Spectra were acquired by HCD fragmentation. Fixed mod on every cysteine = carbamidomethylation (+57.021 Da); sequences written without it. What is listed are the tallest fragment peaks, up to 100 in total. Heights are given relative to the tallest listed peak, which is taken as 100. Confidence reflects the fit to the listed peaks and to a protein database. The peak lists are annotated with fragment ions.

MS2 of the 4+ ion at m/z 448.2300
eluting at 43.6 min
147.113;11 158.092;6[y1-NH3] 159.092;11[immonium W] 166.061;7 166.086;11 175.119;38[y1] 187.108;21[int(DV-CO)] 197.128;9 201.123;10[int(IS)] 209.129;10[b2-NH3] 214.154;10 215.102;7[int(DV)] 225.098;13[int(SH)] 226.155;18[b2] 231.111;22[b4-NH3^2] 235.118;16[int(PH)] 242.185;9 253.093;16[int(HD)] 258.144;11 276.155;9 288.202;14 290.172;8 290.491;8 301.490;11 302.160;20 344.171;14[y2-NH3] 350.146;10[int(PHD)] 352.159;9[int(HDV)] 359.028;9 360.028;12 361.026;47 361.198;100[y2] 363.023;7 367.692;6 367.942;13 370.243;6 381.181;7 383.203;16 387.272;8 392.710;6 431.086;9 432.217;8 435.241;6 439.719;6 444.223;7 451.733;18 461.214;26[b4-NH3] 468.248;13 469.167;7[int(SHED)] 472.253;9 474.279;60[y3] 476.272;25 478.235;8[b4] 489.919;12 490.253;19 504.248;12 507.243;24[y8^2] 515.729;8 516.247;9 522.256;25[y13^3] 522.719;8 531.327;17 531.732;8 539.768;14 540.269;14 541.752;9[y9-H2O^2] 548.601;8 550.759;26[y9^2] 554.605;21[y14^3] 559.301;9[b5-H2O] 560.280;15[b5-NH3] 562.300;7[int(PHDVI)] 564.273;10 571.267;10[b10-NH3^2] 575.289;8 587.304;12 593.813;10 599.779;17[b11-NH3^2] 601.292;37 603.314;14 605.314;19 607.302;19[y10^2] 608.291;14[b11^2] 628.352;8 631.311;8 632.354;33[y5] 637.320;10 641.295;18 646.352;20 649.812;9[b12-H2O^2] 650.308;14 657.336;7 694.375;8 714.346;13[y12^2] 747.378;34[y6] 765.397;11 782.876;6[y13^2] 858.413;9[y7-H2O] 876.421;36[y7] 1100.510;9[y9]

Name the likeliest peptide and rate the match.
KPHDVISHEDGTLWR
Estimated confidence: confident
Competing matches: none

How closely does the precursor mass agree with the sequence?
Referenced to the computed m/z of 448.2300, the error is +0.1 ppm.

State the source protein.
Nucleoporin NUP188 (NUP188, Q5SRE5), residues 481 to 495.

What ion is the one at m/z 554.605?
m/z 554.605 is y14^3: the last 14 residues (PHDVISHEDGTLWR), charge 3+.